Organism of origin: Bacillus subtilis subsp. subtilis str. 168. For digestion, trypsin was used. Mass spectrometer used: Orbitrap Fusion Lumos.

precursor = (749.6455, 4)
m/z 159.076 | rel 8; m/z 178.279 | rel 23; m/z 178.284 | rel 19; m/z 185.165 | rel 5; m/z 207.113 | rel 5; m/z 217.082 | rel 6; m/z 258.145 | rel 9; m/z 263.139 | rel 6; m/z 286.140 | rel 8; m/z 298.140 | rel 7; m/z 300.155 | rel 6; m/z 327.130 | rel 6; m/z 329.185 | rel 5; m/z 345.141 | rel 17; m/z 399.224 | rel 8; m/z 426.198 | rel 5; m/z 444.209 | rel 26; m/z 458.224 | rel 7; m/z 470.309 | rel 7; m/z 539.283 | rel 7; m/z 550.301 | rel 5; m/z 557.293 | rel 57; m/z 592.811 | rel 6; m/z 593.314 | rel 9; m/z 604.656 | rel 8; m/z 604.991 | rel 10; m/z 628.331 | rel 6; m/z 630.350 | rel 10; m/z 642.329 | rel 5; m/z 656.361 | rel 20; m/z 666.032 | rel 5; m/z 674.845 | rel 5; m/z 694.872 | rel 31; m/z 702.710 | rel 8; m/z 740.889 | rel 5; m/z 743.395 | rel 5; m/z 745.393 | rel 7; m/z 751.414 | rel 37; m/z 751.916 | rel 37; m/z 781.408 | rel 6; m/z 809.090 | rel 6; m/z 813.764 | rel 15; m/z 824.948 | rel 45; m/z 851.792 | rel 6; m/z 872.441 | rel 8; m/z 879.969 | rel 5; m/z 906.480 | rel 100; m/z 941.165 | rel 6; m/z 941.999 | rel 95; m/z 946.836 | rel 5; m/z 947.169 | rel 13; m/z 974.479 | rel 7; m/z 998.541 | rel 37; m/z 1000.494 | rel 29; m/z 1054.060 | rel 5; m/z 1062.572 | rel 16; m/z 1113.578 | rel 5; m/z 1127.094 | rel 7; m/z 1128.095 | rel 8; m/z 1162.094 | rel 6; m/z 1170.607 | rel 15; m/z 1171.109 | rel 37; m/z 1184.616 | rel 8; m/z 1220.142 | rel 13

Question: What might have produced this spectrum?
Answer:
1) SAVDAIVSEQLAYFLEENRDTATLLVK, probability 99%

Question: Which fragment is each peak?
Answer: b2 = 159.08 | internal SE = 217.08 | b3 = 258.15 | internal AVD = 286.14 | internal DAI = 300.16 | internal SEQ-H2O = 327.13 | internal SEQ = 345.14 | internal VDAI = 399.22 | b5-H2O = 426.20 | b5 = 444.21 | internal SEQL = 458.22 | b6-H2O = 539.28 | y14^3 = 550.30 | b6 = 557.29 | y15^3 = 604.66 | y15^3 iso1 = 604.99 | y16^3 = 628.33 | y11^2 = 630.35 | b7 = 656.36 | y17^3 = 666.03 | y12^2 = 694.87 | b8 = 743.40 | prec-NH3^4 = 745.39 | y13^2 = 751.41 | y13^2 iso1 = 751.92 | y21^3 = 813.76 | y14^2 = 824.95 | b9 = 872.44 | y15^2 = 906.48 | y16^2 = 942.00 | y17^2 = 998.54 | b10 = 1000.49 | y18-NH3^2 = 1054.06 | y18^2 = 1062.57 | b11 = 1113.58 | y19^2 = 1127.09 | y20-NH3^2 = 1162.09 | y20^2 = 1170.61 | y20^2 iso1 = 1171.11 | b12 = 1184.62 | y21^2 = 1220.14

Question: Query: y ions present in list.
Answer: y11, y12, y13, y14, y15, y16, y17, y18, y19, y20 and y21.